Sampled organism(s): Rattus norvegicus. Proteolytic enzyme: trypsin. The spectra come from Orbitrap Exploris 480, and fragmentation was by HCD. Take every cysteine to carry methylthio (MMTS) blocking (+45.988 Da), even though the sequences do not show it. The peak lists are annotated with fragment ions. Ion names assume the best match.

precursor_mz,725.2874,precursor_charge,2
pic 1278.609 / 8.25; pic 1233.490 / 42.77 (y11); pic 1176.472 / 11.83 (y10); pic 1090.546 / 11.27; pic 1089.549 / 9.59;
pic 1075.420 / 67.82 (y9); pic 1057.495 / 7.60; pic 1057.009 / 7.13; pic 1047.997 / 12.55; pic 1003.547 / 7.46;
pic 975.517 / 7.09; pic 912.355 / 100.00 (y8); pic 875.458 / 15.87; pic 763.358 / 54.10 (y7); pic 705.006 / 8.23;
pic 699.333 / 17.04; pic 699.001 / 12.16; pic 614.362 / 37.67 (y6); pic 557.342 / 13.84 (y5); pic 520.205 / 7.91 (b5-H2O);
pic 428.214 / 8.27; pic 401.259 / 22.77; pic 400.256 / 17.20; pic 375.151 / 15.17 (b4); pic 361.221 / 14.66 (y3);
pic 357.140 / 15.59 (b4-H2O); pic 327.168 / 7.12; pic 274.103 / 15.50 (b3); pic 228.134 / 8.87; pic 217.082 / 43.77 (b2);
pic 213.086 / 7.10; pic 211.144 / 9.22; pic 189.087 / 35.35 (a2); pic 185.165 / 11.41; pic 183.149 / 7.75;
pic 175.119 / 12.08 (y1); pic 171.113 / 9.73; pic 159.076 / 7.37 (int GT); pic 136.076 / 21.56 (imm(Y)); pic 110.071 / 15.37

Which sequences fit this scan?
SEGTYCCGPVSVR
P(correct): 99%

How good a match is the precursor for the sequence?
theoretical_mz=725.2851; error=+3.2 ppm.